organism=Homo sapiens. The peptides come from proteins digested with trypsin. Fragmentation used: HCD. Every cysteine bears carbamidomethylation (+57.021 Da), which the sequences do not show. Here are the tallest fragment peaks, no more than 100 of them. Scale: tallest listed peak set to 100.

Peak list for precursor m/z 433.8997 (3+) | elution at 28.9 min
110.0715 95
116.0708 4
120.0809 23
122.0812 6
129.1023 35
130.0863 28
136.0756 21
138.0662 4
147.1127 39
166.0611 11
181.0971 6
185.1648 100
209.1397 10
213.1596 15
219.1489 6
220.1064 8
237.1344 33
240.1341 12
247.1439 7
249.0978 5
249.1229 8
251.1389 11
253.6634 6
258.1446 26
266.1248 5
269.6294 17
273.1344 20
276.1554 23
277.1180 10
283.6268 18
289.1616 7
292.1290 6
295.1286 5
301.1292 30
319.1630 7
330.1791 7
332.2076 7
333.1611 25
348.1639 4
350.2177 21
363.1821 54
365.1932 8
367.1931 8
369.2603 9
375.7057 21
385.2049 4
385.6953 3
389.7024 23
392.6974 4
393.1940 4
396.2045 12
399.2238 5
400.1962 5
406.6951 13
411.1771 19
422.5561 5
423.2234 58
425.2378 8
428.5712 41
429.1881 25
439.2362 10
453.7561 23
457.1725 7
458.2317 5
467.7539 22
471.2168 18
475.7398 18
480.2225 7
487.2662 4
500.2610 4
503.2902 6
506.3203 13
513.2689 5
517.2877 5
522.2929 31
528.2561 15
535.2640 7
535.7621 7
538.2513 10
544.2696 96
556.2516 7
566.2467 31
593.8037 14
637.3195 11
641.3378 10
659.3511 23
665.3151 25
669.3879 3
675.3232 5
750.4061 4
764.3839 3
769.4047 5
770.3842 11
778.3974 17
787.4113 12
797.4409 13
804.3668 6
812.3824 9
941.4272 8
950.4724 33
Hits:
1. LVHYQHVFQ(deam)K - 99%
PTMs: deamidation on Q9
Elemental formula: C62H90N16O15
Precursor mass error: +0.1 ppm
Cleavages seen: 9 of 9
Source protein: Calpain-13 (CAPN13, Q6MZZ7)
Position in protein: 570-579
Observed mass: 1298.677 Da
Peak labels:
185.1648 → a2
544.2696 → y8++
110.0715 → immonium H
423.2234 → y3
363.1821 → y8+++
147.1127 → y1
129.1023 → y1-H2O
237.1344 → int VH
950.4724 → y7
566.2467 → int HYQH
522.2929 → y4
301.1292 → int HY
130.0863 → y1-NH3
258.1446 → y2-H2O
429.1881 → int HYQ
389.7024 → b6++
659.3511 → y5
120.0809 → immonium F
276.1554 → y2
350.2177 → b3
136.0756 → immonium Y
273.1344 → int HY-CO
475.7398 → y7++
778.3974 → b6
528.2561 → int VHYQ
213.1596 → b2
593.8037 → y9++
787.4113 → y6
396.2045 → y9+++
770.3842 → y6-NH3
209.1397 → int VH-CO
439.2362 → b7++
277.1180 → int FQ(deam)
641.3378 → b5
249.1229 → int FQ(deam)-CO
365.1932 → int QHV
247.1439 → int VF
330.1791 → y5++
332.2076 → b3-H2O
292.1290 → int YQ
219.1489 → int VF-CO
400.1962 → int VHY
266.1248 → int QH
750.4061 → a6
385.6953 → y6-NH3++